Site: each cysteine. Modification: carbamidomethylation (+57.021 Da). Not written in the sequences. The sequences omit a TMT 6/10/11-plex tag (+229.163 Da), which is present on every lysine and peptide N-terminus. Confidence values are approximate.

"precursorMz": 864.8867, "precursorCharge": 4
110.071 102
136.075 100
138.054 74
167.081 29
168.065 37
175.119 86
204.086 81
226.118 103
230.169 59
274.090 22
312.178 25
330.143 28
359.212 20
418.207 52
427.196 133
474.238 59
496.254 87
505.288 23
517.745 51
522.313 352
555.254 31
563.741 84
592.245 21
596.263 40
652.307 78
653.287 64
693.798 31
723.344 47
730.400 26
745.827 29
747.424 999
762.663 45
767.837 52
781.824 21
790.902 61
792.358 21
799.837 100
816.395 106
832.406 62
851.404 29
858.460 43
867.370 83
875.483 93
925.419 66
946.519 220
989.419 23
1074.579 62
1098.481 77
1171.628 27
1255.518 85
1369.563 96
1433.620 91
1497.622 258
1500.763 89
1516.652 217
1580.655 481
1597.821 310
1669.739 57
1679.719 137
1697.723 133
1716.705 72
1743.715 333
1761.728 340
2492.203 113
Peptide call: EDSSGM(ox)HHENQTYPPYS(ph)PQAQPQPIHR
P(correct): 99%
Theoretical neutral mass: 3455.5193 Da; Mass error: -0.5 ppm; Bond coverage: 17 of 26; Species: Homo sapiens; Neutral mass: 3455.518 Da
Annotation:
110.071: H immonium
136.075: Y immonium
175.119: y1
226.118: internal PQ
230.169: intact tag
312.178: y2
359.212: b1
474.238: b2
505.288: y4-NH3
522.313: y4
563.741: b8^2
730.400: y6-NH3
747.424: y6
799.837: b12^2
858.460: y7-NH3
875.483: y7
925.419: b7-CH4SO
946.519: y8
989.419: b7
1074.579: y9
1171.628: y10
1255.518: b9
1369.563: b10
1433.620: b11-CH4SO
1497.622: b11
1500.763: y13-H3PO4
1580.655: b12-H2O
1597.821: y14-H3PO4
1697.723: b13-CH4SO
1743.715: b13-H2O
1761.728: b13

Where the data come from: The sample under study is from Homo sapiens. Urea lysis, reduction/alkylation, trypsin digestion, TMT 10-plex labelling, high-pH reversed-phase fractionation (24 global, 12 Fe3+-IMAC phospho fractions), nano C18 LC on Q Exactive, data-dependent HCD top 12. The protease here was trypsin. The peptides were measured on Q Exactive. Where isotope peaks gave a fragment's charge, it was converted to its singly charged m/z.